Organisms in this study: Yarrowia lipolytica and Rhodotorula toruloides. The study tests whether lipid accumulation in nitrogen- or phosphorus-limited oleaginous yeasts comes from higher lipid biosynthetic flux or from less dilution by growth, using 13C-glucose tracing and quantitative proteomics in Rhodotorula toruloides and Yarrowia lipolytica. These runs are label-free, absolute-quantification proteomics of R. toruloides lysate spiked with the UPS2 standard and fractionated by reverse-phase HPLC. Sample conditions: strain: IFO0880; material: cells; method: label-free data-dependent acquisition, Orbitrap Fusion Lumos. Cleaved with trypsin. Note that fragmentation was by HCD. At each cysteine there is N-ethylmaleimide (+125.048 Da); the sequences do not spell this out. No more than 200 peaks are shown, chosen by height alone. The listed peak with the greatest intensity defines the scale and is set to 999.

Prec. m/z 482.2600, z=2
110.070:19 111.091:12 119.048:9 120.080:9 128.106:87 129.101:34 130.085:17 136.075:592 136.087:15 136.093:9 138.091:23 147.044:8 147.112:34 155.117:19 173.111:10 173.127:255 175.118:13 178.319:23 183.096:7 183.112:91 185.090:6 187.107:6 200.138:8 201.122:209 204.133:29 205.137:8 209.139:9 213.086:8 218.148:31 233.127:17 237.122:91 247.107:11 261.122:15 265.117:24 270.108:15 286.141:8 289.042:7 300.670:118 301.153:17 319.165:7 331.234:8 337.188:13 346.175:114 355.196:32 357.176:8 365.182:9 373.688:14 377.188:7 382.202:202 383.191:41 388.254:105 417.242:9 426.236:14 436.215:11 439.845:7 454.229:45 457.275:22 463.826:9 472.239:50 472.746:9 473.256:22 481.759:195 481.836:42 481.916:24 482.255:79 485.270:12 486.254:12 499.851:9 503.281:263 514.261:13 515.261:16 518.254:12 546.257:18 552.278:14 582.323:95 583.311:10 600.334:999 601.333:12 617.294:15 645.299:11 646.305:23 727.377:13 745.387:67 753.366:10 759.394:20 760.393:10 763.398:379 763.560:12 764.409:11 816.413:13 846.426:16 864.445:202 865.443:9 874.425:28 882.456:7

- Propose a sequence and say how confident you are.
  VTYPN[Deamidated]GIAK
Confidence: confident

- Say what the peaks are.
  147.112 = y1; 218.148 = y2; 331.234 = y3; 388.254 = y4; 503.281 = y5; 600.334 = y6; 300.670 = y6(2+); 763.398 = y7; 382.202 = y7(2+); 864.445 = y8; 201.122 = b2; 129.101 = y1-18; 130.085 = y1-17; 200.138 = y2-18; 486.254 = y5-17; 583.311 = y6-17; 373.688 = y7-17(2+); 846.426 = y8-18; 183.112 = b2-18; 346.175 = b3-18; 173.127 = a2; 473.256 = parent-18(2+); 185.090 = int PN[Deamidated]-28; 213.086 = int PN[Deamidated]; 233.127 = int YP-28; 237.122 = int TY-28; 247.107 = int TY-18; 261.122 = int YP; 265.117 = int TY; 270.108 = int PN[Deamidated]G; 286.141 = int N[Deamidated]GI; 357.176 = int N[Deamidated]GIA; 383.191 = int PN[Deamidated]GI; 454.229 = int PN[Deamidated]GIA; 136.075 = imm(Y); 601.333 = y6 isotope; 865.443 = y8 isotope

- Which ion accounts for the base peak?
  m/z 600.334 = y6; the last 6 residues (PNGIAK), charge 1+.

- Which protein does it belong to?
  FGENESH: predicted gene_6.509 protein (FGENESH: predicted gene_6.509, A0A0K3CKI8, Rhodotorula toruloides), residues 1411 to 1419; number of other genes with the same peptide: 3.

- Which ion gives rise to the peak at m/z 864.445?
  The m/z 864.445 peak is y8, meaning the last 8 residues (TYPNGIAK), charge 1+.

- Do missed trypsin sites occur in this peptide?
  Count: 0.